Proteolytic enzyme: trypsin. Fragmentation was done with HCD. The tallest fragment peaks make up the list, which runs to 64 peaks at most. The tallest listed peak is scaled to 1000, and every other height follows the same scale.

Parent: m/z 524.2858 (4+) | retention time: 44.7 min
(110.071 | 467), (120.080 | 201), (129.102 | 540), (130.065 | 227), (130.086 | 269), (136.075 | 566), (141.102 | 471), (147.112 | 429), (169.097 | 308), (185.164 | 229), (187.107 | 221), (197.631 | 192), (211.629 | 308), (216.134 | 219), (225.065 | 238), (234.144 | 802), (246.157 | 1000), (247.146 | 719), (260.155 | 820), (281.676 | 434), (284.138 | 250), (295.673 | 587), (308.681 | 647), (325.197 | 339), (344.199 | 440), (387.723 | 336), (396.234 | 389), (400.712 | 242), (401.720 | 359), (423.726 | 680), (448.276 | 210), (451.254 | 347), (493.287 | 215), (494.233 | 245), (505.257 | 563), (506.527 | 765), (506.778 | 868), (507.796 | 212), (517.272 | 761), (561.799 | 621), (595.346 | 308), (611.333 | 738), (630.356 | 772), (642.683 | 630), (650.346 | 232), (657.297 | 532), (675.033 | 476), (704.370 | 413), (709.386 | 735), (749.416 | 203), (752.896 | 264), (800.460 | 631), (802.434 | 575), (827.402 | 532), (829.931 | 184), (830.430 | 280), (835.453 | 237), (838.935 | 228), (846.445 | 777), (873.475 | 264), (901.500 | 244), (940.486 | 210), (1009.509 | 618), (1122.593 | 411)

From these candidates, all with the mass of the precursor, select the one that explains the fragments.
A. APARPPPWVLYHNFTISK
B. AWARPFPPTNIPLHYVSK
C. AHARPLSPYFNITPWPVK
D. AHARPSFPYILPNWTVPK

Candidate A: APARPPPWVLYHNFTISK. Looking at matched b and y ions, we get 23 for A, 3 for B, 3 for C and 3 for D.

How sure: very strong, 99%
Fragment assignments: 506.778 y17(4+) isotope, 234.144 y2, 846.445 y7, 506.527 y17(4+), 611.333 y10(2+), 709.386 y6, 247.146 b5(2+), 423.726 y7(2+), 642.683 y16(3+), 561.799 y9(2+), 1009.509 y8, 295.673 b6(2+), 136.075 Imm-Y, 505.257 y8(2+), 129.102 y1-H2O, 675.033 y17(3+), 141.102 a2, 110.071 Imm-H, 344.199 b7(2+), 147.112 y1, 704.370 y11(2+), 1122.593 y9, 396.234 b4, 325.197 PAR internal, 169.097 b2, 595.346 y5, 130.086 y1-NH3, 752.896 y12(2+), 873.475 b8, 284.138 PW internal, 216.134 y2-H2O, 493.287 b5, 448.276 y4, 120.080 Imm-F